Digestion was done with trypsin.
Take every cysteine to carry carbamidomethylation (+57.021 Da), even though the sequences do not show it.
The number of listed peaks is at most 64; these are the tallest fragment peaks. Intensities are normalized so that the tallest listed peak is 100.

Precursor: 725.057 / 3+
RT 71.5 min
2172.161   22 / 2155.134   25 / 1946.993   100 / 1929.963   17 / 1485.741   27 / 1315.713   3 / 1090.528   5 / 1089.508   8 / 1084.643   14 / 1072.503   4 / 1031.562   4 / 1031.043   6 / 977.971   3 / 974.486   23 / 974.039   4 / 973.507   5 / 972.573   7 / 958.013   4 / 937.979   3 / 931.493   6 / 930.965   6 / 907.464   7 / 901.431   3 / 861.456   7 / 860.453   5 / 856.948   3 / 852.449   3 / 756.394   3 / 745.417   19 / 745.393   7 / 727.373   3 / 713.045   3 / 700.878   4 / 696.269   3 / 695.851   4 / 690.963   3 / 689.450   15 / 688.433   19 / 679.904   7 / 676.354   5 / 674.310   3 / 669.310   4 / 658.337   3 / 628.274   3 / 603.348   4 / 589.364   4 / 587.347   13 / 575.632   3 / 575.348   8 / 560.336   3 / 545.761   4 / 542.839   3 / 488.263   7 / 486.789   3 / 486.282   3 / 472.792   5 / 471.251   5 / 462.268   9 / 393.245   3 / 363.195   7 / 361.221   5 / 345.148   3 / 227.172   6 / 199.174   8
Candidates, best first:
1. IISFKVPWIDDNGTVQVNK | 0.99
Modifications: none; Cleavages seen: 11 of 18; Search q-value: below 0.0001; Precursor neutral mass: 2172.149 Da
Fragment annotation: 587.347: y5; 745.417: y7; 974.486: y9; 1089.508: y10; 1485.741: y13; 856.948: y15++; 1946.993: y17; 227.172: b2; 589.364: b5; 688.433: b6; 393.245: b7++; 486.282: b8++; 1084.643: b9; 542.839: b9++; 907.464: b16++; 471.251: y4-NH3; 1072.503: y10-NH3; 1929.963: y17-NH3; 462.268: internal-SFKV